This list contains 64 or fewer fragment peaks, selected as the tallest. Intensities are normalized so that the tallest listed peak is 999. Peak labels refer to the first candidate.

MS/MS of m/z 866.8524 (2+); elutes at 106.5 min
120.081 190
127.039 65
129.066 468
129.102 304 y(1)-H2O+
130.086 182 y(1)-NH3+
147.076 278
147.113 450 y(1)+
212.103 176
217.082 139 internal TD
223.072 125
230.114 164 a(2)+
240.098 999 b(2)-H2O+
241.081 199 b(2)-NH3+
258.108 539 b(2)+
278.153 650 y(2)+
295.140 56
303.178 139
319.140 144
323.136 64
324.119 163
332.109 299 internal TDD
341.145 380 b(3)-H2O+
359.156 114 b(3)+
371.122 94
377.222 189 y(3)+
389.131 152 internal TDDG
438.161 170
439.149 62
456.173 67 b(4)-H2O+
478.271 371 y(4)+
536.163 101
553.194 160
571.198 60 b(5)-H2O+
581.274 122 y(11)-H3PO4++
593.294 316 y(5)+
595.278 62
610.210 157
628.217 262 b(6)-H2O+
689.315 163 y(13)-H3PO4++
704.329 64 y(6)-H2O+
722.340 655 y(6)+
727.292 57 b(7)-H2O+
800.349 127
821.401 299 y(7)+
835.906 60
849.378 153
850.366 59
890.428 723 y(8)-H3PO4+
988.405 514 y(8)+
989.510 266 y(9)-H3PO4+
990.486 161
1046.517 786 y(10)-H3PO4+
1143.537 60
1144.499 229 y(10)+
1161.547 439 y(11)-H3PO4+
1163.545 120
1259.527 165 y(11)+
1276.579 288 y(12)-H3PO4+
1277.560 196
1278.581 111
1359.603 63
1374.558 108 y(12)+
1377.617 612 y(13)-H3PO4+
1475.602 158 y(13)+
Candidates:
1) EQTDDGVS[Phospho]VEDTVMK (near certain, 99%)
Calculated monoisotopic mass: 1731.6910 Da; Precursor mass error: -0.4 ppm; Backbone bonds with an ion: 12 of 14; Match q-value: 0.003; Observed mass: 1731.690 Da

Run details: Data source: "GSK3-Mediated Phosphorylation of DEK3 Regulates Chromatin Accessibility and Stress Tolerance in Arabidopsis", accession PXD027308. The sample material stems from Arabidopsis thaliana. Experimental condition: material: seedling nuclei; time: 10 days old; genotype: DEK3-GFP wild type; treatment: GFP immunoprecipitation; extract: anti-GFP pull-down of cross-linked nuclear extract. Proteolytic enzyme: trypsin. Instrument used: Q Exactive. Fragmentation used: HCD.